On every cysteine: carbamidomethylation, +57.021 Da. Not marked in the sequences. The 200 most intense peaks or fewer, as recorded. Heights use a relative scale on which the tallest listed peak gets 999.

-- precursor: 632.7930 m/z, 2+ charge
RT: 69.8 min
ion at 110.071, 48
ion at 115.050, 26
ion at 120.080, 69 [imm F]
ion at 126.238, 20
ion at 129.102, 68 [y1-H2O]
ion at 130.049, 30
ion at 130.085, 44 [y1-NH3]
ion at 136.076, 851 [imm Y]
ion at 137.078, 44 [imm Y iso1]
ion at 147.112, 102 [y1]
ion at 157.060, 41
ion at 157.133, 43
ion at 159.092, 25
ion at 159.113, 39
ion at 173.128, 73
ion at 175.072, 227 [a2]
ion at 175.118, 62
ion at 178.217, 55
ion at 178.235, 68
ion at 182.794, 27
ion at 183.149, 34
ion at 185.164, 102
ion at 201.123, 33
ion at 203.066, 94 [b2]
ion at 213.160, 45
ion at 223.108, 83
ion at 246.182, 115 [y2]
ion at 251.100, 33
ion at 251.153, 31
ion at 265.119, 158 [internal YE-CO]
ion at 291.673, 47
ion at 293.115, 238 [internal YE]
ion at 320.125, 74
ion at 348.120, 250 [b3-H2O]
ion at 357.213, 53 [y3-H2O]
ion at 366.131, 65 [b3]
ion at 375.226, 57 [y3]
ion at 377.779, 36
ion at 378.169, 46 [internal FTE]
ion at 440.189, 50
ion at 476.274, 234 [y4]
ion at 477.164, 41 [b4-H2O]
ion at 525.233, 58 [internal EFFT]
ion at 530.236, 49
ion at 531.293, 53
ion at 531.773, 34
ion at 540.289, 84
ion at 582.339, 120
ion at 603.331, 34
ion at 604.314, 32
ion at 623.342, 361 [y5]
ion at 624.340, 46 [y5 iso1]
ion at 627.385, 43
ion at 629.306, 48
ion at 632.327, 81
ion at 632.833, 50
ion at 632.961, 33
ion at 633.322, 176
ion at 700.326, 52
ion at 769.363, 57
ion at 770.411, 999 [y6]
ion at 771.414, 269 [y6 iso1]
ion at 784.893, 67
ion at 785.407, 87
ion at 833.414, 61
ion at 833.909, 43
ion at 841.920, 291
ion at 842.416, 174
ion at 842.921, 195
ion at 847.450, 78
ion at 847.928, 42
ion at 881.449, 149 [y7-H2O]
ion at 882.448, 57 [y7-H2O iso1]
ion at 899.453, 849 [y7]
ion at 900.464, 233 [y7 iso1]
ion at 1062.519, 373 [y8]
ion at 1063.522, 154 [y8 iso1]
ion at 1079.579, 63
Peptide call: DSYEFFTEVK
Probability: 0.99
Modifications: none; Elemental formula: C59H81N11O20; Monoisotopic mass: 1263.5659 Da; Precursor error: +4.4 ppm; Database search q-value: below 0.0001; Neutral mass: 1263.571 Da; Order taken from the database: D1-S2

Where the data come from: Cleavage enzyme: trypsin. How were the spectra acquired? On Orbitrap Fusion Lumos, using HCD.